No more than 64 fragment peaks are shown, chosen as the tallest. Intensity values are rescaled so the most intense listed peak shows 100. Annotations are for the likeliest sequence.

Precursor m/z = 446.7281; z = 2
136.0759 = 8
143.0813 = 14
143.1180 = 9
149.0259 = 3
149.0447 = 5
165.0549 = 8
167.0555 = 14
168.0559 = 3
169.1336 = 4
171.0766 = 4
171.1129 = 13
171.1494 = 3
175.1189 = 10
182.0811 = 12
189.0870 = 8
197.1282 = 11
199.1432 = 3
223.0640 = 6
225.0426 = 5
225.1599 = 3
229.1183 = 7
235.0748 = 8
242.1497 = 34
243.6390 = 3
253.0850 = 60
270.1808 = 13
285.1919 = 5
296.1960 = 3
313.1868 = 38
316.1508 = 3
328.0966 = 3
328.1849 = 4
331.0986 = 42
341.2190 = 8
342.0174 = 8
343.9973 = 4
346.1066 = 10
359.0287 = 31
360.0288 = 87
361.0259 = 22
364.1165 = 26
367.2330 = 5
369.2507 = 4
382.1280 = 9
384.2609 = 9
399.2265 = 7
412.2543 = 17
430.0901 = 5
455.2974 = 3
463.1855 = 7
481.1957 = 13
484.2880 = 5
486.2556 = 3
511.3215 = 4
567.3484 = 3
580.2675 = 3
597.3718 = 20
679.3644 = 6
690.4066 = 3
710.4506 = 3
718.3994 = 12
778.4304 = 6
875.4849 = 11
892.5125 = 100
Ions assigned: 253.0850 y2 | 382.1280 y3 | 481.1957 y4 | 580.2675 y5 | 143.0813 b2 | 242.1497 b3 | 313.1868 b4 | 412.2543 b5 | 511.3215 b6 | 189.0870 y2-64 | 235.0748 y2-18 | 364.1165 y3-18 | 463.1855 y4-18 | 285.1919 a4 | 384.2609 a5 | 270.1808 internal VAV | 316.1508 internal VES | 328.1849 internal VVE | 341.2190 internal AVAV | 369.2507 internal VAVV | 399.2265 internal AVVE
Candidates, best first:
* AAVAVVESM[Oxidation] (firm, 99%)
Mods: oxidation on M9
Chemical formula: C37H65N9O14S
Calculated monoisotopic mass: 891.4372 Da
From protein: Chromodomain-helicase-DNA-binding protein 4 (CHD4, Q14839)
Residues: 232-240
Stretches of unproven order: S8-M9

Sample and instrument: The sample derives from Homo sapiens. The sample: strain: C1R.B*35:01; material: B-lymphoblastoid cells; genotype: transfected with HLA-B*35:01; treatment: uninfected; extract: HLA class I peptides immunopurified with W6/32 antibody; fraction: pool 6. Was there a digestion step? No, the peptides were measured without protease treatment. Instrument | Q Exactive.